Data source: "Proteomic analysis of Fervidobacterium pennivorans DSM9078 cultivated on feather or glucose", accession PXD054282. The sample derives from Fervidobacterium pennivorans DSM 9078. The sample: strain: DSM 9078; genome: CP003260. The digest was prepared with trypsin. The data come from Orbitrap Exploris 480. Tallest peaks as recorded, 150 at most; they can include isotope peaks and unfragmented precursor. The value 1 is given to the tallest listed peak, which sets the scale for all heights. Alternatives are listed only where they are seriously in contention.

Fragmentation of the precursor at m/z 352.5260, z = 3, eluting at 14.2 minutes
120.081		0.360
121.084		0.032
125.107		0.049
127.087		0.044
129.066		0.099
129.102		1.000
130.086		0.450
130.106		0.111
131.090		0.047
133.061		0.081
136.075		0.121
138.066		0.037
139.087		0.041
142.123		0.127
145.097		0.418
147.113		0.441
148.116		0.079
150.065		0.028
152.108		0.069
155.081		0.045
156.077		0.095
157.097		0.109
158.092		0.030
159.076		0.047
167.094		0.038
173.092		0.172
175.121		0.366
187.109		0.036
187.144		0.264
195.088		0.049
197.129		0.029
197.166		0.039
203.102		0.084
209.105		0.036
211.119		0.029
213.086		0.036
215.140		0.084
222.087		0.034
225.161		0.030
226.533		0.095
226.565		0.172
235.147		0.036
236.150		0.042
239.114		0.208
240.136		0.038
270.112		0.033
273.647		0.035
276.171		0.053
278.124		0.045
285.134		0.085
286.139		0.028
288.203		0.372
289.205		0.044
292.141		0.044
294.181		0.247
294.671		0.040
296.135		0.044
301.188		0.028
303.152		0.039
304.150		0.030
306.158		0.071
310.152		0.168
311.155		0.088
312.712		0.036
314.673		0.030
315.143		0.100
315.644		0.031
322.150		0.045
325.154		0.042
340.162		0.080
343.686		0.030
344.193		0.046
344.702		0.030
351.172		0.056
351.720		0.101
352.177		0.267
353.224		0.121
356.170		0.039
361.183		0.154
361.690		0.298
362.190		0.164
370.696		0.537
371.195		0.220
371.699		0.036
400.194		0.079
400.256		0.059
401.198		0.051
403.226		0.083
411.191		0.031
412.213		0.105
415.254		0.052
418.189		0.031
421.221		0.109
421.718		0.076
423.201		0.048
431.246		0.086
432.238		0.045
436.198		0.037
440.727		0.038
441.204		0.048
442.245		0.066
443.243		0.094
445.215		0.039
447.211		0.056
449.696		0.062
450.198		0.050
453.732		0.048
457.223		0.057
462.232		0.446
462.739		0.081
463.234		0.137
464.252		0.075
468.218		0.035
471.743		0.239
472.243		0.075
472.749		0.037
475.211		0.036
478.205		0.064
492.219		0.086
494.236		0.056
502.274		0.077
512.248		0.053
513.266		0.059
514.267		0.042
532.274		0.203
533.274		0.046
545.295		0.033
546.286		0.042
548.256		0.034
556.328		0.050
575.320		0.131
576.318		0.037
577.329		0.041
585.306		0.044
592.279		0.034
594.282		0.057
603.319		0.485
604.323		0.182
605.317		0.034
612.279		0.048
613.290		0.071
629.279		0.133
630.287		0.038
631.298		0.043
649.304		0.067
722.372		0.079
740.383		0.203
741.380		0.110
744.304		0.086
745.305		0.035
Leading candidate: LTTHTAHFK
Assignment confidence: firm, 99%
Other contenders: none
Modifications: none
Theoretical neutral mass: 1054.5560 Da
Precursor error: +0.2 ppm
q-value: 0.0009
Precursor neutral mass: 1054.556 Da
Order taken from the database: none
Assignments: 120.081 (imm. F), 121.084 (imm. F isotope), 129.102 (y1-H2O), 130.086 (y1-NH3), 130.106 (y1-H2O isotope), 131.090 (y1-NH3 isotope), 147.113 (y1), 148.116 (y1 isotope), 187.144 (a2), 197.129 (b2-H2O), 215.140 (b2), 276.171 (y2-H2O), 292.141 (HTA-H2O internal), 294.181 (y2), 310.152 (HTA internal), 322.150 (TTH-H2O internal), 340.162 (TTH internal), 356.170 (AHF internal), 361.690 (y6-H2O++), 362.190 (y6-H2O++ isotope), 370.696 (y6++), 371.195 (y6++ isotope), 371.699 (y6++ 2nd isotope), 412.213 (y7-H2O++), 421.221 (y7++), 431.246 (y3), 447.211 (HTAH internal), 471.743 (y8++), 472.243 (y8++ isotope), 472.749 (y8++ 2nd isotope), 502.274 (y4), 585.306 (y5-H2O), 603.319 (y5), 604.323 (y5 isotope), 722.372 (y6-H2O), 740.383 (y6), 741.380 (y6 isotope)